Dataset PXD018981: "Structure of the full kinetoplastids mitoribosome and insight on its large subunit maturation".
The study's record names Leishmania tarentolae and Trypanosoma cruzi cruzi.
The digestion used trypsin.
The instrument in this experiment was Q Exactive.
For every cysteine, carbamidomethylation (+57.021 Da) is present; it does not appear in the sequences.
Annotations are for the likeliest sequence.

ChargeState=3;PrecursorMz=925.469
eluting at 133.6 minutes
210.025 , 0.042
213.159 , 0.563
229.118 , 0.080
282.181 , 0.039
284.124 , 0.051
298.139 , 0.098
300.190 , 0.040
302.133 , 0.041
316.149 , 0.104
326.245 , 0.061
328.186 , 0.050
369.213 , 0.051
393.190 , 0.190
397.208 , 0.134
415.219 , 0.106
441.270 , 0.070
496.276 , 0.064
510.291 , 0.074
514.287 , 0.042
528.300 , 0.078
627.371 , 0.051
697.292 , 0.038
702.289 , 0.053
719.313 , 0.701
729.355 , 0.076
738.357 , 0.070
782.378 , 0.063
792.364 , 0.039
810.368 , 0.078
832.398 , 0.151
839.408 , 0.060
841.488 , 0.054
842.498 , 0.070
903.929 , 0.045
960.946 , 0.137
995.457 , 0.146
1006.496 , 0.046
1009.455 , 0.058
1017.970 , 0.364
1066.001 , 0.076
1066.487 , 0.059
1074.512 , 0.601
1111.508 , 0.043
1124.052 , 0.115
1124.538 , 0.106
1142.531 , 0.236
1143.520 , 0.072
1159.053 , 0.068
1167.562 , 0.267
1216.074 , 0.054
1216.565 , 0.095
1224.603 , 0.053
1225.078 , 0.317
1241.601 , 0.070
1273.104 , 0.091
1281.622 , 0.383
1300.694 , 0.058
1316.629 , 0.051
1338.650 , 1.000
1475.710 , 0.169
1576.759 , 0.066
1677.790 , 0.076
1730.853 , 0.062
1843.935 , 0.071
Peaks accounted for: 393.190 = y3, 719.313 = y6, 832.398 = y7, 995.457 = y8, 1142.531 = y9, 1241.601 = y10, 1338.650 = y11, 1475.710 = y12, 738.357 = y12 2+, 1576.759 = y13, 1677.790 = y14, 839.408 = y14 2+, 903.929 = y15 2+, 960.946 = y16 2+, 1017.970 = y17 2+, 1074.512 = y18 2+, 1124.052 = y19 2+, 1167.562 = y20 2+, 1225.078 = y21 2+, 1281.622 = y22 2+, 213.159 = b2, 326.245 = b3, 441.270 = b4, 528.300 = b5, 627.371 = b6, 702.289 = y6-NH3, 729.355 = y12-H2O 2+, 1009.455 = y17-NH3 2+, 1066.001 = y18-NH3 2+, 1159.053 = y20-NH3 2+, 1216.074 = y21-H2O 2+, 1216.565 = y21-NH3 2+, 1273.104 = y22-NH3 2+, 510.291 = b5-H2O, 229.118 = int(LD), 282.181 = int(SVL-H2O), 284.124 = int(DSV-H2O), 298.139 = int(LDS-H2O), 300.190 = int(SVL), 302.133 = int(DSV), 316.149 = int(LDS), 328.186 = int(VLD), 415.219 = int(VLDS)
Likeliest peptide: LVLDSVLNNETTHPVFYIPNDMSR 99%
Elemental formula: C123H192N32O39S; Calculated mass: 2773.3745 Da; Share of listed intensity explained: 85%; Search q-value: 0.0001; Species: Trypanosoma cruzi; Neutral mass: 2773.385 Da; Order not fixed by the main ion series: L1-V2, P19-D21, M22-R24